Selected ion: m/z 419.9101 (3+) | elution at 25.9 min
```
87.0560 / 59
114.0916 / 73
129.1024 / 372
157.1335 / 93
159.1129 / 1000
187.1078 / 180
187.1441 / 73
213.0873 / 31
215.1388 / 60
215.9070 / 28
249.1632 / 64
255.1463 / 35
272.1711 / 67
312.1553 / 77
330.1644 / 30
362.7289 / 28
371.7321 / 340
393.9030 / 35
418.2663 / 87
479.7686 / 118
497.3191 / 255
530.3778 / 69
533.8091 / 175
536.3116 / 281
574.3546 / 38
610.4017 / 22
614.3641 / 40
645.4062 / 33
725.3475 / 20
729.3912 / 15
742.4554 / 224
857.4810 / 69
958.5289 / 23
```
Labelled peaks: 530.3778: y4, 645.4062: y5 +D, 742.4554: y6 +P, 371.7321: y6^2, 857.4810: y7 +D, 958.5289: y8 +T, 479.7686: y8^2, 536.3116: y9^2 +L, 187.1078: b2 +SV, 129.1024: y1-H2O, 362.7289: y6-H2O^2, 159.1129: a2, 187.1441: internal-LT-CO, 213.0873: internal-DP, 215.1388: internal-LT, 312.1553: internal-LTD-H2O, 330.1644: internal-LTD
Top hit: SVLTDPDKVRK
Chance of being right: 99%
Modified residues: none | Theoretical neutral mass: 1256.7089 Da | Backbone bonds with an ion: 6 of 10 | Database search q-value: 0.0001 | From protein: Lysine-specific demethylase 3A (Kdm3a, Q6PCM1) | Measured neutral mass: 1256.708 Da | Order not shown by the fragments: S1-V2, K8-K11

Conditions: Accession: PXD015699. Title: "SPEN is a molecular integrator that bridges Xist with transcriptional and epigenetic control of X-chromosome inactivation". The sample was obtained from Mus musculus. The sample: material: nuclear extract; extract: GFP-trap immunoprecipitate. Enzyme: trypsin. Measured on Q Exactive HF-X (HCD).